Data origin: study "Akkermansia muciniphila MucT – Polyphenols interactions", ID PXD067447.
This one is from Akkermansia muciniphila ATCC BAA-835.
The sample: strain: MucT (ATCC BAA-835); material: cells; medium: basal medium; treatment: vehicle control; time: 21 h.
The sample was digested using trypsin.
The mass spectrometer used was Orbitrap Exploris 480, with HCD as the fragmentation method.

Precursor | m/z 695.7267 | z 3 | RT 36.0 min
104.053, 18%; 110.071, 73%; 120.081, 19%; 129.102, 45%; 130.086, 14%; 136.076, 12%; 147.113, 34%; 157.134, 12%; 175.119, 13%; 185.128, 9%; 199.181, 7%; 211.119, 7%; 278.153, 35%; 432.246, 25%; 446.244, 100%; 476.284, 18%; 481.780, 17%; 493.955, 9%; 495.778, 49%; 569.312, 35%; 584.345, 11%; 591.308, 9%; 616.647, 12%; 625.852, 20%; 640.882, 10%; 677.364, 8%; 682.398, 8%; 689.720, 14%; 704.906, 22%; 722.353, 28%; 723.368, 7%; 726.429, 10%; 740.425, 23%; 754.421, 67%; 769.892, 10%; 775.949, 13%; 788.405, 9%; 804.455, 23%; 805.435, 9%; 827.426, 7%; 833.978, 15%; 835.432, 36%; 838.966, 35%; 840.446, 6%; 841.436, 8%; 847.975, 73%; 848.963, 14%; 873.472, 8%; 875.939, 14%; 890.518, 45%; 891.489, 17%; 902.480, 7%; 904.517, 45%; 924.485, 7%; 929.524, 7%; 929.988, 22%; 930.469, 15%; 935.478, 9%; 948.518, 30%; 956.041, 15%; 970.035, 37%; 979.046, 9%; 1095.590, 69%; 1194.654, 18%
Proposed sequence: ARIPLRESMLLQAAGSIMK
Match confidence: very strong
Mods: none; Molecular formula: C90H161N27O25S2; Calculated monoisotopic mass: 2084.1598 Da; Error: -0.7 ppm; Cleavages seen: 10 of 18; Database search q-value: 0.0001; Protein's organism: Akkermansia muciniphila; Measured neutral mass: 2084.158 Da; Order not shown by the fragments: A1-R2, I3-L10
Labelled peaks: 147.113 [y1 +K]; 278.153 [y2 +M]; 677.364 [y7]; 805.435 [y8 +Q]; 929.524 [y17^2]; 584.345 [b10^2]; 640.882 [b11^2 +L]; 704.906 [b12^2 +Q]; 740.425 [b13^2 +A]; 775.949 [b14^2 +A]; 804.455 [b15^2 +G]; 847.975 [b16^2 +S]; 904.517 [b17^2 +I]; 970.035 [b18^2 +M]; 129.102 [y1-H2O]; 130.086 [y1-NH3]; 788.405 [y8-NH3]; 211.119 [b2-NH3]; 838.966 [b16-H2O^2]; 689.720 [precursor-H2O^3]; 104.053 [M immonium]